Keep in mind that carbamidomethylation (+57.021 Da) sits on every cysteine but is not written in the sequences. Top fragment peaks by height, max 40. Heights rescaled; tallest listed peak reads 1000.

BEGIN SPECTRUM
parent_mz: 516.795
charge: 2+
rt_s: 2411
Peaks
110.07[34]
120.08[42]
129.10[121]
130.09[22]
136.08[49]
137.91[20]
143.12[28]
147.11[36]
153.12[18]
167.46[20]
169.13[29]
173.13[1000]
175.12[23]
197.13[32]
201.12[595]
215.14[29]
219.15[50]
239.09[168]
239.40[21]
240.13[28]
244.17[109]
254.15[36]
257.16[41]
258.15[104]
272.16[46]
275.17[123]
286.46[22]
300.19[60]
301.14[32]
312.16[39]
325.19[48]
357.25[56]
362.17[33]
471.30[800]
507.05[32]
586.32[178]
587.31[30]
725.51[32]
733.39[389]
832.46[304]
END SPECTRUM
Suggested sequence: SLVFDPVQK, 0.99
Modifications: none; Monoisotopic mass: 1031.5651 Da; Protein's organism: Homo sapiens; Measured neutral mass: 1031.575 Da
What each peak is: a2 at 173.13; y4 at 471.30; b2 at 201.12; y6 at 733.39; y7 at 832.46; y5 at 586.32; y2 at 275.17; y1-H2O at 129.10; y2-NH3 at 258.15; b3 at 300.19; int PVQ at 325.19; Imm-F at 120.08; y2-H2O at 257.16; int DPV at 312.16; y1 at 147.11; int VFD at 362.17; int PV at 197.13; int PV-CO at 169.13; y1-NH3 at 130.09

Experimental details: Sample species: Homo sapiens. Peptides were fragmented with HCD.